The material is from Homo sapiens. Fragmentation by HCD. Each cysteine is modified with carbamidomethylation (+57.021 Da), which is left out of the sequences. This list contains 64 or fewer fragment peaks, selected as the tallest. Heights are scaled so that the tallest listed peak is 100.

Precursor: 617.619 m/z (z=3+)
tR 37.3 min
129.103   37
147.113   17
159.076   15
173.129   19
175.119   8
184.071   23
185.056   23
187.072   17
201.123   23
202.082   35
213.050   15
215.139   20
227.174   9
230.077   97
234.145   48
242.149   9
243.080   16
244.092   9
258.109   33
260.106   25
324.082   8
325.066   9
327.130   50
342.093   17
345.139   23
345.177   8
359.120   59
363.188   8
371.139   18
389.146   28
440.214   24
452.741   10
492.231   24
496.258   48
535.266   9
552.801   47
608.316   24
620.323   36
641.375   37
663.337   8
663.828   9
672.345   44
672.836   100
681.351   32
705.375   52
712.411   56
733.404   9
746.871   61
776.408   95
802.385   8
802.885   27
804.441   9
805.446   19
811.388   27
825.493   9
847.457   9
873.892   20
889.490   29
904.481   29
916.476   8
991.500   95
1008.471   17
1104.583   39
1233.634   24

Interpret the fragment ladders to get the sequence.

The precursor m/z of 617.619 at charge 3+ translates to a neutral mass of 1849.835 Da.

Beginning at water plus a proton (19.018), read the y ions from the C-terminus:
y1 147.113: +128.095 = K
y2 234.145: +87.032 = S
y3 363.188: +129.043 = E
y4 492.231: +129.043 = E
y5 620.323: +128.092 = K
y6 733.404: +113.081 = L/I
y7 847.457: +114.053 = N
y8 904.481: +57.024 = G
y9 991.500: +87.019 = S
y10 1104.583: +113.083 = L/I
y11 1233.634: +129.051 = E
The gap from the last y ion to the whole peptide (MH+) is 617.21, which corresponds to a gap of unknown composition

b series | from N-terminus | start H+ (1.007):
b2 230.077: +229.070 = tentatively D + N, order unknown
b3 359.120: +129.043 = E

Between the cleavages of b 359.120 and y 1233.634, by the precursor mass: 259.10 = tentatively C(+57.02) + V, or M + Q, order unknown

Reading, N- to C-terminus: <229.070>E<259.10>ELSGNLKEESK (unresolved stretches are given as masses). Leu and Ile weigh the same, so both are written L.

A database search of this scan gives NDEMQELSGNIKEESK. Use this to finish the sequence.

Gap 229.070 -> ND (229.070)
Gap 259.10 -> MQ (259.099)
Its calculated mass is 1849.836 Da, and the precursor gives 1849.835.

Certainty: high, 99%
Ion assignments: 129.10 y1-H2O | 147.11 y1 | 173.13 internal LS-CO | 201.12 internal LS | 202.08 a2 | 213.05 b2-NH3 | 230.08 b2 | 234.15 y2 | 258.11 internal QE | 260.11 internal MQ | 342.09 b3-NH3 | 345.18 y3-H2O | 359.12 b3 | 363.19 y3 | 452.74 y8 2+ | 492.23 y4 | 496.26 y9 2+ | 552.80 y10 2+ | 608.32 y11-H2O 2+ | 620.32 y5 | 672.35 y12-H2O 2+ | 672.84 y12-NH3 2+ | 681.35 y12 2+ | 733.40 y6 | 746.87 y13 2+ | 802.39 y14-H2O 2+ | 802.89 y14-NH3 2+ | 811.39 y14 2+ | 847.46 y7 | 904.48 y8 | 991.50 y9 | 1104.58 y10 | 1233.63 y11